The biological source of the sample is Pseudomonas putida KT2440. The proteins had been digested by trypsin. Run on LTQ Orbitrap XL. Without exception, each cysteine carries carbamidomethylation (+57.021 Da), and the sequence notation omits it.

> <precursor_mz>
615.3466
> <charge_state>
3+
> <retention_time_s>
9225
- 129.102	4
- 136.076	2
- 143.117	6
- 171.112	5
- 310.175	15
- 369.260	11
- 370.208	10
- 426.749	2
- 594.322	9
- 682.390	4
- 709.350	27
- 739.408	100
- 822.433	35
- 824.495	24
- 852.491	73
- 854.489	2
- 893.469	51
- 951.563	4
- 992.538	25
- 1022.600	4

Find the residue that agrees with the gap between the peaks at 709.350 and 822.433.
Gap: 113.083 | Match: leucine or isoleucine (L/I) | Residue mass: 113.084

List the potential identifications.
RVLPSEGIVALDNGIYK
ID confidence: 0.99

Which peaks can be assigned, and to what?
y2 +YK (310.175) | y5 +NGI (594.322) | y6 +D (709.350) | y7 +L (822.433) | y8 +A (893.469) | y9 +V (992.538) | b3 +RVL (369.260) | b6 +PSE (682.390) | b7 +G (739.408) | b7++ (370.208) | b8 +I (852.491) | b8++ (426.749) | b9 +V (951.563) | b10 +A (1022.600) | y1-H2O (129.102) | a8 (824.495) | int(GI-CO) (143.117) | int(GI) (171.112) | imm. Y (136.076)

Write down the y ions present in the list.
y2, y5, y6, y7, y8 and y9.

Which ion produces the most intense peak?
m/z 739.408 is assigned as b7, that is, the first 7 residues (RVLPSEG), charge 1+.

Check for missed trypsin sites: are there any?
1 missed, following R1.

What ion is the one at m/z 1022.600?
The ion at m/z 1022.600 is b10, corresponding to the first 10 residues (RVLPSEGIVA), charge 1+.